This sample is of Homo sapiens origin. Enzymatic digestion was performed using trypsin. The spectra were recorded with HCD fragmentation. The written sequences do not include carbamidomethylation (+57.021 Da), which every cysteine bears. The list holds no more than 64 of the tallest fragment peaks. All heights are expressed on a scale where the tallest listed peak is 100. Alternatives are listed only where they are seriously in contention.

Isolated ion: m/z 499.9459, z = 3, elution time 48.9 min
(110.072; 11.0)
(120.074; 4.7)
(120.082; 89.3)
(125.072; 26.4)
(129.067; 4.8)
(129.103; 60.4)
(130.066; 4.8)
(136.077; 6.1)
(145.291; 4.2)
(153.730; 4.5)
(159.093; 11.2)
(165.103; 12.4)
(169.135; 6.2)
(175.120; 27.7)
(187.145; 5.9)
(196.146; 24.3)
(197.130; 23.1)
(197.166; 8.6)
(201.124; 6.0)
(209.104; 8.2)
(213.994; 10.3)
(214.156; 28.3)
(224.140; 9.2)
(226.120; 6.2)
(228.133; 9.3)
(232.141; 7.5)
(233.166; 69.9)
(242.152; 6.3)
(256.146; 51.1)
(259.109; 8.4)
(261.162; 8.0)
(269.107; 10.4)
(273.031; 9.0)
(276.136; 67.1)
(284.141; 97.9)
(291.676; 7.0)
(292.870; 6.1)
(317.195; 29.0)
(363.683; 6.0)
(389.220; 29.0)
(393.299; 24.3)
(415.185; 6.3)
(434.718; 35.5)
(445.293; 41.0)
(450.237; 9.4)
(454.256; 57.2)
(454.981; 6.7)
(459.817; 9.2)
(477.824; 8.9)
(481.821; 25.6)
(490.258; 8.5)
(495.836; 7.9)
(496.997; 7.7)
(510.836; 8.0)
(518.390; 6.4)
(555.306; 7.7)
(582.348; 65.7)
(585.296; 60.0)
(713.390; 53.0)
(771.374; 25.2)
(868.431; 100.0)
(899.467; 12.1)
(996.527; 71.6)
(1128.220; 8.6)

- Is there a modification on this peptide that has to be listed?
  No, nothing to report.

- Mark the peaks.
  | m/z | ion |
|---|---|
| 175.120 | y1 |
| 317.195 | y3 |
| 454.256 | y4 |
| 585.296 | y5 |
| 771.374 | y6 |
| 868.431 | y7 |
| 434.718 | y7^2+ |
| 389.220 | int(IFQ) |
| 415.185 | int(PWM) |
| 110.072 | H immonium |
| 120.082 | F immonium |
| 159.093 | W immonium |

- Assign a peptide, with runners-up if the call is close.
  KIFQIPWMHAAR 0.99

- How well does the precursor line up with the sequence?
  m/z (calc) = 499.9431; error = +5.6 ppm.